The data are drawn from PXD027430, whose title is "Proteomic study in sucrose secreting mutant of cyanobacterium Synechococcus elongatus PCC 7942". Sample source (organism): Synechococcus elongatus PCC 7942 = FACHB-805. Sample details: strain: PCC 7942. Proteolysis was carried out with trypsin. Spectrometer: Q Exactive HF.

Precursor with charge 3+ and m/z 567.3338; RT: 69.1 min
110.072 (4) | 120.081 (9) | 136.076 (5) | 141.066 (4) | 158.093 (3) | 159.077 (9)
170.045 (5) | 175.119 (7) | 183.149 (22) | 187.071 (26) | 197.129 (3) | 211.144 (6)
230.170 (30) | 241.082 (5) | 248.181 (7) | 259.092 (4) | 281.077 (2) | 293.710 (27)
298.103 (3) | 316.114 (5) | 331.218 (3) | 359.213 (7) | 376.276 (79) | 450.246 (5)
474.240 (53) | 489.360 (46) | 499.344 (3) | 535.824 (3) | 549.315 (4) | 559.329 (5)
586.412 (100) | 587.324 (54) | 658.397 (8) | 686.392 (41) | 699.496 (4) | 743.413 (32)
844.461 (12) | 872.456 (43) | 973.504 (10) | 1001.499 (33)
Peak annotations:
* 376.276 = y1 +K(+229.16)
* 489.360 = y2 +L
* 586.412 = y3 +P
* 293.710 = y3 2+
* 699.496 = y4 +L
* 359.213 = b1 +(+229.16)-E
* 474.240 = b2 +D
* 587.324 = b3 +L
* 686.392 = b4 +V
* 743.413 = b5 +G
* 872.456 = b6 +E
* 1001.499 = b7 +E
* 331.218 = a1
* 559.329 = a3
* 658.397 = a4
* 844.461 = a6
* 973.504 = a7
* 159.077 = internal-GE-CO
* 183.149 = internal-LP-CO
* 187.071 = internal-GE
* 211.144 = internal-LP
* 241.082 = internal-EE-H2O
* 259.092 = internal-EE
* 298.103 = internal-GEE-H2O
* 316.114 = internal-GEE
* 230.170 = intact tag
Likeliest peptide: (+229.16)-EDLVGEELPLK(+229.16) - 99%
Calculated mass: 1698.9809 Da | Mass error: -0.8 ppm | Explained intensity: 91% | Cleavages seen: 10 of 10 | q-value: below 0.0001 | Protein: Small ribosomal subunit protein bS1 (rpsA, P46228) | Location: 157-167 | Organism: Synechococcus sp. | Observed mass: 1698.980 Da | Order not fixed by the main ion series: none